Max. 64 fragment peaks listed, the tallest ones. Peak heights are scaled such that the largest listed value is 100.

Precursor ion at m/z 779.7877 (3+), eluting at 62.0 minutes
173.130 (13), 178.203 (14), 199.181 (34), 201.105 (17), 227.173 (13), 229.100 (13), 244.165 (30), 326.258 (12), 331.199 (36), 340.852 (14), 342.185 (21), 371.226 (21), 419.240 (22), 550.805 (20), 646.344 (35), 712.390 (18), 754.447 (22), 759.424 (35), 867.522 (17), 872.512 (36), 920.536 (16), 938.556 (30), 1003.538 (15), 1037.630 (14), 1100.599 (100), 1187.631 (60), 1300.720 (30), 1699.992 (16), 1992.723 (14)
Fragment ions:
a2: 199.181
internal PM-CO: 201.105
b2: 227.173
internal PM: 229.100
y2: 244.165
y3: 331.199
internal PML: 342.185
b4: 371.226
y10++: 550.805
y6: 646.344
b9: 754.447
y7: 759.424
b10: 867.522
y8: 872.512
b11: 938.556
y9: 1003.538
b12: 1037.630
y10: 1100.599
y11: 1187.631
y12: 1300.720
Sequence: IISGLGVGGIAVLSPMLISEVSPK
Match probability: 0.99
Elemental formula: C106H185N25O31S
Error: +1.0 ppm
Intensity explained: 81%
Cleavages seen: 14 of 23
Precursor neutral mass: 2336.341 Da
Residues whose order the peaks leave open: S3-G4, L5-G9, S19-V21, P23-K24

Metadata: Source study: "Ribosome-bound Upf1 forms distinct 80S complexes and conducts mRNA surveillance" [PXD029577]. The origin of the sample is Saccharomyces cerevisiae. Sample details: method: Orbitrap Fusion Lumos, C-terminal FLAG tag dataset. Enzyme used for proteolysis: trypsin.